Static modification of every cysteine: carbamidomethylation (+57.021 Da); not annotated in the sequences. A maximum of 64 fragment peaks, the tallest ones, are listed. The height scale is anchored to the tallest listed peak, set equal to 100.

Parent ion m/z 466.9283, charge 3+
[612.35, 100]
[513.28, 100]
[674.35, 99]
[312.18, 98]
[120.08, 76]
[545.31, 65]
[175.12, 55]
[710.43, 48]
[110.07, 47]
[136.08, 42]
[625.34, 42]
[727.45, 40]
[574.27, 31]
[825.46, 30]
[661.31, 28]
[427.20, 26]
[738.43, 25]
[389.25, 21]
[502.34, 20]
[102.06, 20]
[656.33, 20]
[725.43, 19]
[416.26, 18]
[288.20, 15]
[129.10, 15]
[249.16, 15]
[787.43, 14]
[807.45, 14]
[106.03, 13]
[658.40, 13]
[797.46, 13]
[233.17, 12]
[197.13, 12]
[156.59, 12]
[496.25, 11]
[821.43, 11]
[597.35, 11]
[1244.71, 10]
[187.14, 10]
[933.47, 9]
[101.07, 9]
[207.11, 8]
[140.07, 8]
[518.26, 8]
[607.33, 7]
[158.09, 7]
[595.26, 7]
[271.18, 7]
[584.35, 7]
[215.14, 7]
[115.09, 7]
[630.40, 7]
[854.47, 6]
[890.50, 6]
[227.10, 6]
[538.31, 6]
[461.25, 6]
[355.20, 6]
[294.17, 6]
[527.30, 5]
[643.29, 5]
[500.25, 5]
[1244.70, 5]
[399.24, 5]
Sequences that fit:
  QRLDVLEEQLR, weak
  QRIDVLEEQLR, weak
The I/L forms fit the peaks equally well.
Fragment ions for the leading candidate:
175.12 → y1 +R
288.20 → y2 +L
416.26 → y3 +Q
545.31 → y4 +E
674.35 → y5 +E
787.43 → y6 +L
513.28 → b4
612.35 → b5 +V
725.43 → b6 +L
854.47 → b7 +E
158.09 → y1-NH3
271.18 → y2-NH3
399.24 → y3-NH3
527.30 → y4-H2O
656.33 → y5-H2O
496.25 → b4-NH3
101.07 → a1
584.35 → a5
461.25 → precursor-NH3^3
102.06 → Imm-E

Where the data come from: The analysed material came from Enterobacter cloacae. Conditions of this sample: strain: ATCC 23355; material: cell lysate; extract: streptavidin enrichment of click-labelled proteins. Proteins were digested with trypsin. The peptides were measured on Q Exactive Plus. Processing: isotope clusters collapsed and converted to charge 1; other peaks left as measured.